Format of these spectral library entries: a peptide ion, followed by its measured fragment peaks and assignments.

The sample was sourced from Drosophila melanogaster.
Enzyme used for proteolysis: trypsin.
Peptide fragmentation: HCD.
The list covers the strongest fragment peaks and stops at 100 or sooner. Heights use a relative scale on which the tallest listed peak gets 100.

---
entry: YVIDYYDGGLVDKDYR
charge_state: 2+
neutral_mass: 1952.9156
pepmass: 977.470
moz: [110.893,125.254,125.260,129.103,136.076,175.120,187.181,200.001,227.861,235.145,263.140,299.141,303.403,322.811,325.189,329.938,338.184,392.183,442.161,482.694,491.251,508.871,541.232,581.306,654.315,673.563,696.334,763.379,782.911,789.865,795.404,796.391,950.474,965.512,1022.531,1044.391,1132.614,1137.557,1140.656,1300.624,1338.781,1339.755,1342.755,1463.694,1578.704,1616.750]
rel_int: [6.8,6.4,6.5,8.1,65.7,19.7,6.7,6.5,7.0,78.3,63.7,8.6,91.7,6.9,10.2,7.2,100.0,12.7,14.8,7.5,20.6,7.3,8.8,25.1,8.4,30.5,11.2,8.8,8.1,7.6,12.9,8.7,21.7,8.7,56.3,8.2,8.9,42.1,6.8,44.5,11.0,10.2,11.1,14.8,18.6,11.3]
ann: [null,null,null,null,"Y immonium","y1",null,null,null,"a2","b2",null,null,null,null,null,"y2","int. IDY","int. DYY",null,"b4",null,null,"y4","b5",null,"y5",null,null,"y13²⁺","y6",null,null,"y8","y9",null,null,"y10",null,"y11",null,null,null,"y12","y13","b14"]
Confidence: very strong, 99%

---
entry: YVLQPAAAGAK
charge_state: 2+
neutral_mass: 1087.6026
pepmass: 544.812
moz: [101.072,104.054,110.072,120.082,129.103,130.051,130.087,131.119,136.076,141.103,143.119,147.077,147.113,157.134,166.103,169.098,171.114,175.120,185.129,185.165,186.088,187.145,197.129,199.182,204.135,213.161,215.140,218.114,221.129,225.124,226.119,227.176,231.116,232.141,233.166,235.108,235.145,240.135,242.151,249.124,249.160,257.125,260.162,263.140,264.166,268.167,271.141,275.172,281.100,283.141,285.157,286.177,292.130,303.203,303.391,303.413,311.136,311.173,318.185,326.244,327.167,340.162,340.200,346.210,351.167,353.256,361.209,368.158,368.194,369.214,371.265,376.224,381.251,385.185,393.251,411.236,417.247,439.196,439.231,456.221,479.226,488.285,504.283,562.259,585.338,669.353,673.066,695.390,696.372,713.398,770.398,771.408,791.442,826.482,838.408,917.474,918.473,925.549,988.507,989.513]
rel_int: [7.2,5.9,4.1,28.1,12.1,6.2,4.7,11.4,60.9,4.7,9.3,44.1,4.9,4.9,2.3,4.6,7.6,3.2,11.8,2.8,3.6,7.4,2.9,8.6,3.7,2.2,4.9,7.4,2.5,4.3,2.2,17.0,2.3,4.1,6.2,2.6,81.1,5.6,17.9,3.3,3.0,2.9,19.9,42.3,5.7,39.5,2.8,8.1,4.3,2.8,5.8,33.8,3.6,2.3,8.9,3.6,2.9,6.5,3.7,4.3,2.3,3.3,2.2,9.4,2.3,11.3,4.3,4.1,5.9,2.4,4.7,5.4,18.7,3.6,2.2,2.9,7.0,2.4,7.6,2.5,2.5,3.5,2.4,2.5,100.0,4.4,4.2,4.6,17.6,7.3,2.9,6.0,2.5,36.7,2.7,2.3,4.1,2.6,2.4,2.7]
ann: ["Q immonium",null,null,null,"y1-H2O",null,"y1-NH3",null,"Y immonium","int. PA-CO",null,null,"y1",null,null,"int. PA",null,null,null,"int. VL-CO",null,null,null,null,null,"int. VL",null,null,null,null,"int. QP",null,null,null,null,null,"a2","int. PAA","int. LQ",null,null,null,null,"b2",null,null,"int. AAAG","y3",null,null,null,null,null,null,null,null,null,"int. PAAA",null,null,null,null,null,"y4",null,null,null,null,"int. QPAA",null,null,"b3",null,null,null,null,"y5",null,"int. PAAAGA",null,null,"y6","b4",null,"y7",null,null,null,"y8-NH3","y8",null,null,null,"y9",null,null,null,"y10",null,null]
Confidence: very strong, 99%

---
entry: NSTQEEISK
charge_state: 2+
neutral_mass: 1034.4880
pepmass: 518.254
moz: [101.072,115.051,119.082,129.066,129.103,130.087,136.076,143.082,147.113,156.078,157.061,161.093,167.112,168.119,171.077,174.088,175.120,178.103,184.072,185.057,189.088,195.077,198.125,202.083,210.080,211.011,211.153,212.104,216.135,223.084,230.115,232.062,234.146,240.099,240.135,241.083,242.188,244.167,248.161,258.110,258.146,259.094,260.108,260.198,267.110,268.094,285.120,286.104,303.395,347.230,358.187,359.157,369.141,372.177,378.676,387.151,388.293,400.197,403.231,446.183,454.694,458.262,459.211,470.257,476.274,476.310,483.213,486.736,488.202,492.218,500.237,531.241,575.227,583.347,584.346,585.216,587.307,601.283,605.317,652.291,701.869,711.398,715.364,716.351,725.346,733.376,757.943,787.430,804.439,805.444,816.413,817.411,823.443,834.333,834.424,840.469,903.442,913.431,921.454,931.441]
rel_int: [15.3,12.3,49.2,18.0,59.0,18.2,5.1,6.1,43.0,5.6,36.0,10.7,4.1,4.4,6.2,73.5,5.6,4.7,6.2,6.2,8.4,17.6,4.0,45.2,10.1,7.3,55.9,14.8,10.4,10.6,37.5,6.2,66.5,8.8,5.8,10.5,5.3,4.9,10.0,13.6,4.9,5.0,4.4,6.5,10.8,5.8,10.9,5.1,18.0,28.0,4.2,4.2,4.8,4.4,7.5,8.6,4.3,4.2,3.8,5.0,6.5,5.9,5.8,5.5,28.2,4.4,5.3,8.5,14.2,3.9,5.3,3.8,4.8,5.7,5.9,4.2,12.2,5.1,57.8,4.6,3.9,3.8,18.1,39.1,8.3,72.8,3.8,8.9,15.8,44.0,4.6,4.8,5.6,6.4,100.0,5.7,5.8,9.4,22.9,53.6]
ann: ["Q immonium",null,null,null,"y1-H2O","y1-NH3",null,null,"y1",null,null,"int. ST-CO",null,null,"int. ST-H2O","a2",null,null,"b2-H2O","b2-NH3","int. ST",null,null,"b2",null,null,null,"int. TQ-H2O","y2-H2O",null,"int. TQ",null,"y2","int. QE-H2O",null,"int. EE-H2O",null,null,null,"int. QE",null,"int. EE",null,null,null,null,"b3-H2O","b3-NH3",null,"y3","y6-H2O²⁺","int. TQE","int. QEE-H2O","int. EEI",null,"int. QEE",null,null,null,null,null,"y4-H2O","int. EEIS",null,"y4",null,null,null,"int. TQEE",null,"int. QEEI",null,null,null,null,null,"y5-H2O",null,"y5",null,null,null,"y6-H2O","y6-NH3",null,"y6",null,null,null,null,"y7-H2O","y7-H2O+i",null,null,"y7",null,"y8-H2O",null,"y8",null]
Confidence: very strong, 99%

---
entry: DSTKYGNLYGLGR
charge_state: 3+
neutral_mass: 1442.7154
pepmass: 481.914
moz: [102.056,110.072,115.087,119.050,120.082,129.103,130.051,130.066,130.087,132.082,136.070,136.076,141.067,143.119,147.114,157.062,157.134,158.093,169.062,169.098,171.114,172.109,173.129,175.072,175.120,183.114,185.166,186.088,186.125,187.088,198.088,201.124,203.068,215.115,216.114,217.135,228.135,230.151,232.142,240.136,242.188,244.109,249.160,258.146,268.167,270.147,274.189,288.205,303.390,303.411,304.131,313.224,328.199,329.195,339.131,341.220,345.226,349.152,357.143,367.211,369.216,371.243,385.221,402.248,402.279,417.215,442.279,446.207,462.238,463.232,464.290,472.766,484.290,501.317,533.286,559.293,565.312,576.318,577.262,589.349,601.293,614.401,647.330,652.416,676.175,676.389,678.396,718.367,719.361,723.454,749.314,749.392,766.341,777.466,809.430,849.466,862.407,879.428,956.496,1012.527]
rel_int: [5.0,7.1,2.6,4.3,11.8,34.4,3.2,5.1,3.7,4.1,2.4,70.1,6.6,4.5,4.3,2.7,3.1,5.3,3.6,4.2,5.3,2.5,3.0,9.3,18.4,2.2,2.6,16.5,2.1,4.2,2.5,2.5,4.6,5.0,6.0,2.4,6.2,3.6,8.5,2.8,4.2,5.2,5.1,3.3,3.9,6.7,2.8,2.2,6.4,3.4,3.6,2.8,2.7,4.6,2.5,3.6,8.2,10.5,2.9,3.8,7.3,4.2,3.8,100.0,2.4,6.4,12.7,2.7,2.3,2.6,4.1,2.1,2.2,32.4,3.5,2.7,42.1,2.4,2.4,3.3,10.4,18.0,3.9,11.6,2.9,3.5,2.3,8.1,6.6,10.6,3.9,2.5,17.0,15.0,2.4,2.7,3.2,6.5,2.6,6.1]
ann: [null,null,null,null,null,null,null,null,null,null,null,"Y immonium",null,"int. GL-CO",null,null,null,"y1-NH3",null,null,"int. GL",null,null,"a2","y1",null,null,null,null,null,null,null,"b2","y2-NH3",null,null,"int. NL","int. TK","y2",null,null,null,null,null,null,null,null,null,null,null,null,null,"y3-NH3",null,null,null,"y3",null,null,null,null,null,"y4-NH3","y4",null,null,null,null,null,"int. KYGN",null,null,null,null,null,null,"y5",null,"b5-H2O",null,null,null,null,null,null,null,"y6",null,null,null,"b7-NH3",null,"b7",null,null,"y8",null,"b8",null,"y9"]
Confidence: very strong, 99%